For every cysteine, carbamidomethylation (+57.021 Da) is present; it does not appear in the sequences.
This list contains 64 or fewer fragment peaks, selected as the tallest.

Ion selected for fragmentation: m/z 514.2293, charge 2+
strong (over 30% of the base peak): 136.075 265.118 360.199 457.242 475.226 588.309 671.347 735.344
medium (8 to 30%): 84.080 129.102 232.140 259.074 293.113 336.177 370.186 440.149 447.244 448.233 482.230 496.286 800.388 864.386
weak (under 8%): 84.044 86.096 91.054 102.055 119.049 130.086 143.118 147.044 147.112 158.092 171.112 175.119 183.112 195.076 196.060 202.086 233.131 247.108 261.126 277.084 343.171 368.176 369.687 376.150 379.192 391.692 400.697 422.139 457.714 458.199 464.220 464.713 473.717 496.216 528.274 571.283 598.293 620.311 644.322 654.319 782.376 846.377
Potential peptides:
1. YEM[Oxidation]IDQGR (prob. 0.99)
Mods: oxidation on M3; Formula: C42H66N12O16S; Error: +0.0 ppm; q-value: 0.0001; Source protein: Photosynthetic NDH subunit of subcomplex B 2, chloroplastic (KIW84_032995, A0A9D4XZ08); Organism: Pisum sativum; Measured neutral mass: 1026.444 Da; Residues whose order the peaks leave open: none
What each peak is:
- 84.04: E-H2O immonium
- 86.10: L/I immonium
- 102.06: E immonium
- 136.08: Y immonium
- 158.09: y(1)-NH3
- 175.12: y(1)
- 232.14: y(2)
- 233.13: int(M[Oxidation]I-CO)
- 259.07: int(EM[Oxidation]-H2O)
- 261.13: int(M[Oxidation]I)
- 265.12: a(2)
- 277.08: int(EM[Oxidation])
- 293.11: b(2)
- 336.18: y(6)-CH4SO++
- 343.17: y(3)-NH3
- 360.20: y(3)
- 368.18: y(6)++
- 376.15: b(3)-CH4SO
- 422.14: b(3)-H2O
- 440.15: b(3)
- 458.20: y(4)-NH3
- 475.23: y(4)
- 482.23: p-CH4SO++
- 571.28: y(5)-NH3
- 588.31: y(5)
- 671.35: y(6)-CH4SO
- 735.34: y(6)
- 800.39: y(7)-CH4SO
- 846.38: y(7)-H2O
- 864.39: y(7)

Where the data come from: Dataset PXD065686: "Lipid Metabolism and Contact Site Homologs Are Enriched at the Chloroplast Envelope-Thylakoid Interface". Sample organism: Lathyrus oleraceus. Sample conditions: material: chloroplast membrane fraction; extract: sucrose gradient membrane fraction, in-gel tryptic digest. The digestion used trypsin. Spectrometer: Orbitrap Eclipse.